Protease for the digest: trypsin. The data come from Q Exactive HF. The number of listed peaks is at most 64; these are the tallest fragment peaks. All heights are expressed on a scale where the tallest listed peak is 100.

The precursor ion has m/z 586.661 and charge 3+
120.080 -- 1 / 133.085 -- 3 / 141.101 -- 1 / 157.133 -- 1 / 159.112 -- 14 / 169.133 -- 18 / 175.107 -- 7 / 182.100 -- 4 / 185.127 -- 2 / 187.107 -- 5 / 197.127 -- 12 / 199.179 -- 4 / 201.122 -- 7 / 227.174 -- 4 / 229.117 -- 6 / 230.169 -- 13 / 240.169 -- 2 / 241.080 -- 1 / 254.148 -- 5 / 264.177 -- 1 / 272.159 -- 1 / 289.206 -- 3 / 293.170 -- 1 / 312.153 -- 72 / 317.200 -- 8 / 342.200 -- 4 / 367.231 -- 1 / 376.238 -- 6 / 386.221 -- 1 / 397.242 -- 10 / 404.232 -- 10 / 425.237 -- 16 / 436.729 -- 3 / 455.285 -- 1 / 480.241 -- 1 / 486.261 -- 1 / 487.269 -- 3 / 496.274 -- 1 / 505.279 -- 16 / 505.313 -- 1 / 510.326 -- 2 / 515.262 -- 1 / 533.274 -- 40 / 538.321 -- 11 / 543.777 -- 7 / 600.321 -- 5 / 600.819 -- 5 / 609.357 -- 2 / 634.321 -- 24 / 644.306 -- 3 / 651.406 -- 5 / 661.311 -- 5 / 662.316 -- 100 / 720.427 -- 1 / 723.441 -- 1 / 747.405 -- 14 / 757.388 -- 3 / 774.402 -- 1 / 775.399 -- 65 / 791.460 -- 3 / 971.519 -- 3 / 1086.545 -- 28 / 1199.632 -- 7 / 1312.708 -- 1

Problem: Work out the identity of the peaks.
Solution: 157.133: int. LA-CO; 159.112: int. SV-CO; 169.133: int. PV-CO; 175.107: y2; 185.127: int. LA; 187.107: int. SV; 197.127: int. PV; 199.179: int. II-CO; 201.122: int. DI-CO; 227.174: int. II; 229.117: int. DI; 230.169: cleaved tag; 254.148: int. LAS-H2O; 272.159: int. LAS; 289.206: a1; 312.153: int. PVD; 317.200: b1; 342.200: int. DII; 376.238: a2; 386.221: b2-H2O; 404.232: b2; 425.237: int. LPVD; 455.285: int. DIIL; 505.279: a3; 515.262: b3-H2O; 533.274: b3; 538.321: int. PVDII; 634.321: a4; 644.306: b4-H2O; 651.406: int. PVDIIL; 662.316: b4; 747.405: a5; 757.388: b5-H2O; 775.399: b5; 971.519: b7; 1086.545: b8; 1199.632: b9; 1312.708: b10

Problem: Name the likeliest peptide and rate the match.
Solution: [+229.1629]-SSEELPVDIILASVG (prob. 0.99)

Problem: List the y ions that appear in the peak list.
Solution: y2.